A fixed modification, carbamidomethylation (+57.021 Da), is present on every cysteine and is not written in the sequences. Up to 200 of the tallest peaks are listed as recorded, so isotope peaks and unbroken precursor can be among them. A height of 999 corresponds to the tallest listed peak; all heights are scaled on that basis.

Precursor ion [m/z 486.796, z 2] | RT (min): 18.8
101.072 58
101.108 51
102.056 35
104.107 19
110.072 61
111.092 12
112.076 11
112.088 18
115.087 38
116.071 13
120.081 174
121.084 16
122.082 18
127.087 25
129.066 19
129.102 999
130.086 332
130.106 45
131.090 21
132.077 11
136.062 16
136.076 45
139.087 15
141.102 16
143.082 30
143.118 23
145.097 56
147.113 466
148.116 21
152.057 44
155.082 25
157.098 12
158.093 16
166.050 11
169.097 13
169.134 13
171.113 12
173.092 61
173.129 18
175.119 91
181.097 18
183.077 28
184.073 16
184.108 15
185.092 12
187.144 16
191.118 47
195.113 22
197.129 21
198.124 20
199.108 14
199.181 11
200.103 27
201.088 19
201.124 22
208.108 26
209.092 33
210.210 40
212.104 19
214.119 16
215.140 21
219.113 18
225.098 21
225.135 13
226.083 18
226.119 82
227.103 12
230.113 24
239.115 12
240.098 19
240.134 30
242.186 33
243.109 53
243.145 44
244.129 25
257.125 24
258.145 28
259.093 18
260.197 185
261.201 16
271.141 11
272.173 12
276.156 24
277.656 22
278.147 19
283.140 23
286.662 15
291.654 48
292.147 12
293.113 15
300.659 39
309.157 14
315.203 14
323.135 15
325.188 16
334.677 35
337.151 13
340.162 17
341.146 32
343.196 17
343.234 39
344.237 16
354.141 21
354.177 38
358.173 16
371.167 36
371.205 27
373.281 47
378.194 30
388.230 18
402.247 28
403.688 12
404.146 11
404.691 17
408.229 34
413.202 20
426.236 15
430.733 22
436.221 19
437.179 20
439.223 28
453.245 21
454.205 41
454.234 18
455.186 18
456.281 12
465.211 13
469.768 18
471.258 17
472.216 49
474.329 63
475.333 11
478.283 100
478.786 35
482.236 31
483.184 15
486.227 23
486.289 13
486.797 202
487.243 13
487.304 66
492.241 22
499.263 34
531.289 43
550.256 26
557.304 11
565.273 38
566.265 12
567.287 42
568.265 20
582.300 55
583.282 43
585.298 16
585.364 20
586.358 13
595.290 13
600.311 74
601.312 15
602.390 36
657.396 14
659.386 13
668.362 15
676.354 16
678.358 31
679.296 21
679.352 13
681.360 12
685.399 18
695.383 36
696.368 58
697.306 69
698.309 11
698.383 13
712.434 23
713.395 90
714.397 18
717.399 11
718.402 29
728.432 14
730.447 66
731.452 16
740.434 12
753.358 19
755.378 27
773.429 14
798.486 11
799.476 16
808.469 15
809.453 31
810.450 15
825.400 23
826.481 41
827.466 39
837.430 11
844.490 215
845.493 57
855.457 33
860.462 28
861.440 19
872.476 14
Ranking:
- KNQQTLLK	near certain, 99%
Chemical formula: C42H77N13O13
Monoisotopic mass: 971.5764 Da
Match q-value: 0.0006
Observed mass: 971.577 Da
Assigned peaks: y1 = 147.113; y2 = 260.197; y3 = 373.281; y4 = 474.329; y5 = 602.390; y6 = 730.447; y7 = 844.490; b2 = 243.145; b3 = 371.205; b4 = 499.263; b5 = 600.311; b5^2 = 300.659; b6 = 713.395; b7 = 826.481; y1-H2O = 129.102; y1-NH3 = 130.086; y2-H2O = 242.186; y5-NH3 = 585.364; y6-H2O = 712.434; y7-NH3 = 827.466; b2-H2O = 225.135; b2-NH3 = 226.119; b3-NH3 = 354.177; b4-NH3 = 482.236; b5-H2O = 582.300; b5-NH3 = 583.282; b5-H2O^2 = 291.654; b5-NH3^2 = 292.147; b6-H2O = 695.383; b6-NH3 = 696.368; b7-H2O = 808.469; b7-NH3 = 809.453; a1 = 101.108; a6 = 685.399; a7 = 798.486; precursor-NH3^2 = 478.283; precursor^2 = 486.797; internal TL-CO = 187.144; internal TL-H2O = 197.129; internal QT-H2O = 212.104; internal TL = 215.140; internal QT = 230.113; internal NQ = 243.109; internal QQ = 257.125; internal QTL-H2O = 325.188; internal QQT-H2O = 340.162; internal QTL = 343.196; internal QQT = 358.173; internal NQQ = 371.167; internal QTLL = 456.281; internal QQTL = 471.258; internal NQQT = 472.216; immonium Q = 101.072; y1-H2O 13C = 130.106; y1-NH3 13C = 131.090; y1 13C = 148.116; y2 13C = 261.201; y4 13C = 475.333; precursor-NH3^2 13C = 478.786; b5 13C = 601.312; b6 13C = 714.397; y6 13C = 731.452; b7-NH3 13C = 810.450; y7 13C = 845.493
Another precursor seems to contribute: FKEEYEK, charge 2, m/z 486.74; its peaks: y2 = 276.156; y3 = 439.223; y4 = 568.265; y5 = 697.306; y6 = 825.400

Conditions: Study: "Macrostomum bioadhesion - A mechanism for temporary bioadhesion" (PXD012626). The sample derives from Macrostomum lignano. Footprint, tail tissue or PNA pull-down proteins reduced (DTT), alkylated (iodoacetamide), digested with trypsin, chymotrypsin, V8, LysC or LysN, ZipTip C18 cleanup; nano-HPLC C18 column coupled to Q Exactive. Sample conditions: strain: DV1. For digestion, trypsin was used. Instrument used: Q Exactive. Fragmentation used: HCD.